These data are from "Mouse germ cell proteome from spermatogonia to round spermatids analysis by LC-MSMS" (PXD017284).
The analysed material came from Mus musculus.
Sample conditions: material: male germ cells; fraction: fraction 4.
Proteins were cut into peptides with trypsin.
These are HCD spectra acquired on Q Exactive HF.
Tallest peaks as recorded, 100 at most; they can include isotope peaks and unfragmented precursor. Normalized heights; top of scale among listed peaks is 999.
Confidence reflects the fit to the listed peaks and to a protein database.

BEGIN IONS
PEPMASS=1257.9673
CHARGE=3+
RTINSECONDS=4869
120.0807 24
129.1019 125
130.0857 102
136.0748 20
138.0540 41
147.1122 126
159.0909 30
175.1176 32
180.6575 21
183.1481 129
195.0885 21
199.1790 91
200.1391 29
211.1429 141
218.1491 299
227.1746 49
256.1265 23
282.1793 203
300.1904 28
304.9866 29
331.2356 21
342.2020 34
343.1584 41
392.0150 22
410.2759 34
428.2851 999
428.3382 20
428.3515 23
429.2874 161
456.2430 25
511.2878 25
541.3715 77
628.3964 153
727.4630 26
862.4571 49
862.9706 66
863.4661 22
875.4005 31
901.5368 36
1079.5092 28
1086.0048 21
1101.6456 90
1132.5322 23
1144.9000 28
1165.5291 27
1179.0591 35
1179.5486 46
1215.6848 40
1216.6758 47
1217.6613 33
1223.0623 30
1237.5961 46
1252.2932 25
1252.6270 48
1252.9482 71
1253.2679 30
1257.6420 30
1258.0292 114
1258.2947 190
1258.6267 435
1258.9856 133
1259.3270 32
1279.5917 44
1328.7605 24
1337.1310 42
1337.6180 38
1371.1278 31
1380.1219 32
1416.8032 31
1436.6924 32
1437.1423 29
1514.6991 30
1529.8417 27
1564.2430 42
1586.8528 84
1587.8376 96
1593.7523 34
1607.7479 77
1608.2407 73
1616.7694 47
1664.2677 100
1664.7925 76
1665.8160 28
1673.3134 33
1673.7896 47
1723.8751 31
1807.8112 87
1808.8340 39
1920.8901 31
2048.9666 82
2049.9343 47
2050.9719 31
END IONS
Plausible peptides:
* LLDNMAEFFRPTEQDLQHGNSINSLSSVSLPLAK	almost certain
Modifications: none | Molecular formula: C165H263N45O54S | Calculated monoisotopic mass: 3770.8938 Da | Explained intensity: 62% | Bonds covered: 21 of 33 | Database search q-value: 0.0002 | From protein: Peroxisomal biogenesis factor 3 (Pex3, Q9QXY9) | Position in protein: 290-323 | Protein's organism: Mus musculus | Observed mass: 3770.880 Da
Assignments: y4 (428.2851), y2 (218.1491), internal PLA (282.1793), y4 13C (429.2874), y6 (628.3964), internal LP (211.1429), internal LP-CO (183.1481), y1 (147.1122), y1-H2O (129.1019), y1-NH3 (130.0857), b30-NH3(2+) (1664.2677), a2 (199.1790), y11 (1101.6456), b15 (1807.8112), y16 (1586.8528), b17 (2048.9666), b29-NH3(2+) (1607.7479), y5 (541.3715), b29-NH3(2+) 13C (1608.2407), y17(2+) (862.4571), b2 (227.1746), precursor-NH3(3+) 13C (1252.6270), b10 (1237.5961), b28-NH3(2+) (1564.2430), internal LDN (343.1584), y12 (1215.6848), y9 (901.5368), b20(2+) (1179.0591), y4-H2O (410.2759), b3 (342.2020), b24-NH3(2+) (1371.1278), b16 (1920.8901), b27-NH3(2+) (1514.6991), y2-H2O (200.1391), internal VSL (300.1904), y15 (1529.8417), y7 (727.4630), precursor-NH3(3+) (1252.2932), b4 (456.2430), Imm-F (120.0807), y13 (1328.7605), internal HG (195.0885), y3 (331.2356)